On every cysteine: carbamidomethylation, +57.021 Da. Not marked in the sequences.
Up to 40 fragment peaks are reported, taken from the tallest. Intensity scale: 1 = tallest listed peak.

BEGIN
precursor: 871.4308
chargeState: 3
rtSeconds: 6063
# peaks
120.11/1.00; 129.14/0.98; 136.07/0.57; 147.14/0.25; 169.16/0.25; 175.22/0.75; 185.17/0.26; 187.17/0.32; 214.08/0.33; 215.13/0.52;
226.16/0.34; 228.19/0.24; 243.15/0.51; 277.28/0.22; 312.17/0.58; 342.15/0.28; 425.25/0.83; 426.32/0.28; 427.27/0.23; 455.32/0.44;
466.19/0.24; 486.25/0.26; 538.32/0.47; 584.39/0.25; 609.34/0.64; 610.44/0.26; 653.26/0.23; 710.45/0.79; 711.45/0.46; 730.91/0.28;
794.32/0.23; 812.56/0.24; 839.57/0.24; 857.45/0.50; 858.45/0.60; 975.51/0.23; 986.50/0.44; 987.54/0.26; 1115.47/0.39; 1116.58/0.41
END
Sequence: VNKLELNYDNFM(ox)EEFTAILHR
Confidence: 99%
PTMs: oxidation on M12 | Error: -1.3 ppm | Bond coverage: 13 of 20 | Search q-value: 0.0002
Peak assignments:
120.11: Imm-F
425.25: y3
710.45: y6
175.22: y1
609.34: y5
312.17: y2
136.07: Imm-Y
857.45: y7
538.32: y4
711.45: y6 M+1
455.32: b4
986.50: y8
1115.47: y9
214.08: b2
426.32: y3 M+1
342.15: b3
610.44: y5 M+1
987.54: y8 M+1
584.39: b5
228.19: b4^2
794.32: b7-17 or y19-18^3

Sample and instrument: The proteins were cleaved with trypsin. These spectra were measured on Orbitrap Fusion Lumos. Fragment masses are of low resolution, good to about 0.5 m/z.